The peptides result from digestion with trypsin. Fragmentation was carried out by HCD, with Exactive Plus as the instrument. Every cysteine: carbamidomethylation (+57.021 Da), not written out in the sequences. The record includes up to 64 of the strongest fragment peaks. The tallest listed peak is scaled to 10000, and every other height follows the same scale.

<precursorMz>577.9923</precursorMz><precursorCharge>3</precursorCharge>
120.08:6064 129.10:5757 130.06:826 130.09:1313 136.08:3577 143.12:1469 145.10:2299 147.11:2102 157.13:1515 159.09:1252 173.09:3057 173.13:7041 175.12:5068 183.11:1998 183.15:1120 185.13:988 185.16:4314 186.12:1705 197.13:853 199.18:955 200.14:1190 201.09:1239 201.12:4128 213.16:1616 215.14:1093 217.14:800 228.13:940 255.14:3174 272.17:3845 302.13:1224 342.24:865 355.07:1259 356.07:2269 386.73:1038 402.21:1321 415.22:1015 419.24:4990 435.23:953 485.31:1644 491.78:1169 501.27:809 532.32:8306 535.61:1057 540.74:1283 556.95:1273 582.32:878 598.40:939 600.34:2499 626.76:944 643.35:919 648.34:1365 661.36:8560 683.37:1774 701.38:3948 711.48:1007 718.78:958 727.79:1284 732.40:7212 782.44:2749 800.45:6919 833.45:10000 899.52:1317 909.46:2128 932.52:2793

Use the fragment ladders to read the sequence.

Precursor at m/z 577.9923 and 3+, hence neutral mass 1730.955 Da.

Here is the y series, read from the C-terminus and starting from water plus a proton (19.018):
y1 175.12: +156.10 = R
y2 272.17: +97.05 = P
y3 419.24: +147.07 = F
y4 532.32: +113.08 = L/I
y5 661.36: +129.04 = E
y6 732.40: +71.04 = A
y7 833.45: +101.05 = T
y8 932.52: +99.07 = V
Delta mass, final y ion to intact peptide (MH+): 799.44 = a stretch that the mass alone does not identify

With a proton (1.007) as the starting point, the b ladder from the N-terminus reads:
b2 201.12: +200.11 = a gap consistent with L/I + S, or T + V
b 485.31: +284.19 = a gap consistent with K + R
b 600.34: +115.03 = D
b 701.38: +101.04 = T
b 800.45: +99.07 = V
b 899.52: +99.07 = V

Together the steps give [gap 200.11][gap 284.19]DTVVTAELFPR, with each open stretch written as its mass. Any L could be I.

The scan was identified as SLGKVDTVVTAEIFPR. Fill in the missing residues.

SL weighs 200.116, for the gap of 200.11.
GKV weighs 284.185, for the gap of 284.19.
Its calculated mass is 1730.957 Da, and the precursor gives 1730.955.

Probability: 99%
Ions assigned:
| m/z | ion |
|---|---|
| 120.08 | imm(F) |
| 145.10 | internal TA-CO |
| 173.09 | internal TA |
| 173.13 | a2 |
| 175.12 | y1 |
| 183.11 | b2-H2O |
| 186.12 | internal GK |
| 201.09 | internal AE |
| 201.12 | b2 |
| 255.14 | y2-NH3 |
| 272.17 | y2 |
| 302.13 | internal TAE |
| 402.21 | y3-NH3 |
| 415.22 | internal VDTV |
| 419.24 | y3 |
| 485.31 | b5 |
| 491.78 | b10-H2O²⁺ |
| 532.32 | y4 |
| 582.32 | b6-H2O |
| 600.34 | b6 |
| 643.35 | y5-H2O |
| 661.36 | y5 |
| 683.37 | b7-H2O |
| 701.38 | b7 |
| 732.40 | y6 |
| 782.44 | b8-H2O |
| 800.45 | b8 |
| 833.45 | y7 |
| 899.52 | b9 |
| 932.52 | y8 |